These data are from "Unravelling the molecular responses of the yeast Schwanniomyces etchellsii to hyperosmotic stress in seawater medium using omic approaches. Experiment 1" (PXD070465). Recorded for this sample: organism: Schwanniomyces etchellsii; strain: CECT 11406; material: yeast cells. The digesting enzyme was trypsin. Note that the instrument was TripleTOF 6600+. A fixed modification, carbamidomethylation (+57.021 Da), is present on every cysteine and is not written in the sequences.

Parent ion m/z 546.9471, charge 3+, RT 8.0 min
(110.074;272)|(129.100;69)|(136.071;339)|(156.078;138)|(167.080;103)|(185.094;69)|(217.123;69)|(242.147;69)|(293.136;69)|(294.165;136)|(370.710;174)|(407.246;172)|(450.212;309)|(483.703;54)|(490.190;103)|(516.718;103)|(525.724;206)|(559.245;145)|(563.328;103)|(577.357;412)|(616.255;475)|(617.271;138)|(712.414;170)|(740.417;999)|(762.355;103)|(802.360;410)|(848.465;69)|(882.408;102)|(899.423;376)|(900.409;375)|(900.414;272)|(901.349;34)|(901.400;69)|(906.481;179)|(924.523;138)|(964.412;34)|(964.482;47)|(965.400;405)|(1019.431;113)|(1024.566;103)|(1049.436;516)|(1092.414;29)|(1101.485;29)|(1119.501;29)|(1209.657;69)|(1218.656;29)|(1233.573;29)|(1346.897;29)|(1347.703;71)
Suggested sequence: RHIIGYPSVGEHHH
Posterior probability: 99%
Mods: none | Formula: C73H107N25O19 | Error: +1.2 ppm | Matched intensity: 55% | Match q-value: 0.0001 | Measured neutral mass: 1637.819 Da | Stretches of unproven order: R1-H2
Labelled peaks:
156.078	y1
293.136	y2
559.245	y4
616.255	y5
802.360	y7
899.423	y8
450.212	y8++
1119.501	y10
294.165	b2
407.246	b3
577.357	b5
740.417	b6
370.710	b6++
924.523	b8
1209.657	b11
1101.485	y10-H2O
906.481	b8-H2O
167.080	internal-PS-H2O
185.094	internal-PS
110.074	imm(H)